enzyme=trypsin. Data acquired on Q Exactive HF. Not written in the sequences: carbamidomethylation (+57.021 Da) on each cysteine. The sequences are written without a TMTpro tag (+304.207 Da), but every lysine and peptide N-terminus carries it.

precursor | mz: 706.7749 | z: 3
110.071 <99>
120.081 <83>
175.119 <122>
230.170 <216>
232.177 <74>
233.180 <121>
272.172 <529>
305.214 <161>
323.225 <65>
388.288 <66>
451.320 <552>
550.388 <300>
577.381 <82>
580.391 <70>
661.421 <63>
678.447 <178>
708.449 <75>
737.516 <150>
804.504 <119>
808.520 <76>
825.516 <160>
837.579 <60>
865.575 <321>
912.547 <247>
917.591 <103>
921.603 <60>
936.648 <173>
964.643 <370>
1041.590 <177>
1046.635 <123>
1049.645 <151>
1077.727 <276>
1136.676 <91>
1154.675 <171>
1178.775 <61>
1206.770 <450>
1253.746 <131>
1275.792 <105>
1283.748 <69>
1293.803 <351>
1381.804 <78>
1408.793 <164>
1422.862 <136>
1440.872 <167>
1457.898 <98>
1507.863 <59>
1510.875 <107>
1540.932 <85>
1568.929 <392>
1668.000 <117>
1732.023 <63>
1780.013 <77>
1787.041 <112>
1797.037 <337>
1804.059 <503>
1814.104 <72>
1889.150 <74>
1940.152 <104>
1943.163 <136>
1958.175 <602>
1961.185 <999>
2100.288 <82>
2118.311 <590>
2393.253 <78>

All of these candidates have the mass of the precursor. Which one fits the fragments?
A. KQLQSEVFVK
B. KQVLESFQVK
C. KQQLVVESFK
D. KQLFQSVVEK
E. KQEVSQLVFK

B
Per candidate, the matched b and y ions number 8 for A, 18 for B, 6 for C, 6 for D and 6 for E.

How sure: 0.99
Marked peaks:
- imm. F, 120.08
- tag ion, 305.21
- y1, 451.32
- y2, 550.39
- y3-NH3, 661.42
- y3, 678.45
- b1, 737.52
- y4, 825.52
- a2, 837.58
- b2, 865.58
- y5, 912.55
- a3, 936.65
- b3, 964.64
- y6, 1041.59
- b4, 1077.73
- y7, 1154.68
- a5, 1178.78
- b5, 1206.77
- y8, 1253.75
- b6-H2O, 1275.79
- b6, 1293.80
- y9, 1381.80
- b7-H2O, 1422.86
- b7, 1440.87
- a8, 1540.93
- b8, 1568.93
- b9, 1668.00
- parent, 2118.31